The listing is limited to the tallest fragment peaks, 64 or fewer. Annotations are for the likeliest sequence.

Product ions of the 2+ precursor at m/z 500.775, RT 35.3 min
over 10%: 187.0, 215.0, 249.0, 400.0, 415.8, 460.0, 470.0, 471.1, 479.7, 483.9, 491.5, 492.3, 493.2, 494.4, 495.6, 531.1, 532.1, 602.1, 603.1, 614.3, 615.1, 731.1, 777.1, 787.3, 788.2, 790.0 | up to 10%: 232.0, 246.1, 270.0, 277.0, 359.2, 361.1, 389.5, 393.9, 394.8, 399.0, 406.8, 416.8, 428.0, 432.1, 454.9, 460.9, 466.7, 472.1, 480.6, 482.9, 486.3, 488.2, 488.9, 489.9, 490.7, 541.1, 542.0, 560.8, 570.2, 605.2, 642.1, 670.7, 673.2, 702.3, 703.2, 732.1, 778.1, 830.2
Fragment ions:
| m/z | ion |
|---|---|
| 215.0 | y2-NH3 |
| 232.0 | y2 |
| 270.0 | b3 |
| 399.0 | b4 |
| 415.8 | y8 2+ |
| 470.0 | b5 |
| 491.5 | p-H2O 2+ |
| 531.1 | y5 |
| 532.1 | y5 iso1 |
| 602.1 | y6 |
| 603.1 | y6 iso1 |
| 731.1 | y7 |
| 732.1 | y7 iso1 |
| 830.2 | y8 |
Interpretation: GLVEAGEIGR, probability 0.95
Elemental formula: C42H73N13O15 | Calculated monoisotopic mass: 999.5349 Da | Cleavages seen: 5 of 9 | Residues whose order the peaks leave open: G1-L2, G6-I8, G9-R10

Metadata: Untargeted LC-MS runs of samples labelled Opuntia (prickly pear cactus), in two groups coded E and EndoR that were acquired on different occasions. Protease used: trypsin. Dissociation method: CID. Fragments were measured at unit resolution, so match them within 0.5 m/z.